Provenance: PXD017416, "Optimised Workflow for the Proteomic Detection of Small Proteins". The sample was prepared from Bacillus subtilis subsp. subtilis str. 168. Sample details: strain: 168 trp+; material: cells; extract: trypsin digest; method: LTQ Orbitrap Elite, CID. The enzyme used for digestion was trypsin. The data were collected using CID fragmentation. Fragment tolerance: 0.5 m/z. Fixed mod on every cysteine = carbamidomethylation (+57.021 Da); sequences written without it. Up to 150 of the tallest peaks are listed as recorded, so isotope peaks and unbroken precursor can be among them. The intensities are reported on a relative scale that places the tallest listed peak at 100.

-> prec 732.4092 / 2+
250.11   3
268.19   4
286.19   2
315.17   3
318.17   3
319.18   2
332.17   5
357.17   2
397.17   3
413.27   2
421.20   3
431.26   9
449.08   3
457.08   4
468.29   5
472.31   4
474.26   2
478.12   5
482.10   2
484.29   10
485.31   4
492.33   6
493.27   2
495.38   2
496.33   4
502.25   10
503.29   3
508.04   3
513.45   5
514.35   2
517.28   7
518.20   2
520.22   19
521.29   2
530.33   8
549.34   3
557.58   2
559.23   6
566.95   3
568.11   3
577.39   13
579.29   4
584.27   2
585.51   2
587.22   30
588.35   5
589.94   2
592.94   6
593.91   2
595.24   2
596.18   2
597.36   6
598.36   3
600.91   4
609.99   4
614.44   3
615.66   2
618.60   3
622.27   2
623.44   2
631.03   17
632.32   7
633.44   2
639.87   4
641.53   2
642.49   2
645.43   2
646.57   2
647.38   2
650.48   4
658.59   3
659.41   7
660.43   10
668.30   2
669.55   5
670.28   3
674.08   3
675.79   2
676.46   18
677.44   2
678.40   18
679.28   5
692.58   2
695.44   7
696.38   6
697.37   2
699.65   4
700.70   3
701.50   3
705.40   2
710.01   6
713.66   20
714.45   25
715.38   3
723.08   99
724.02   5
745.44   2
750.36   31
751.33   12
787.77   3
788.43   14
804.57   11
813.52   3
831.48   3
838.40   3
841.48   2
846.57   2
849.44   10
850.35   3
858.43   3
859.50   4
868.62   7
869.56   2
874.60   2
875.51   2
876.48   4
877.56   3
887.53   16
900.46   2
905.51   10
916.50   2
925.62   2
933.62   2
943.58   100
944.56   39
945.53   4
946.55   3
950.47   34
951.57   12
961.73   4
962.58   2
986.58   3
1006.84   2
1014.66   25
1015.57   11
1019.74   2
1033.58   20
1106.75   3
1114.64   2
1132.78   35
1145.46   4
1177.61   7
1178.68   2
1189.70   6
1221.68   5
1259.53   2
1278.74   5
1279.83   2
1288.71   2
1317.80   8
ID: GLHVAVVGATGAVGQQ (0.90)
PTMs: none; Formula: C63H106N20O20; Calculated mass: 1462.7892 Da; Mass error: +10.0 ppm; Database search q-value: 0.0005; From protein: Aspartate-semialdehyde dehydrogenase (asd, Q04797); Location: 4-19; Protein's organism: Bacillus subtilis; Observed mass: 1462.804 Da; Termini: one end was not made by the enzyme
Assignments:
315.17 → y3-17
332.17 → y3
413.27 → y4-18
431.26 → y4
484.29 → y5-18
502.25 → y5
503.29 → y5 isotope
577.39 → b6
660.43 → y7
676.46 → b7
677.44 → b7 isotope
714.45 → y8-17
723.08 → prec-18^2+
788.43 → y9
804.57 → b9
887.53 → y10
905.51 → b10
986.58 → y11
1033.58 → b12
1114.64 → b13-18
1132.78 → b13
1189.70 → b14
1317.80 → b15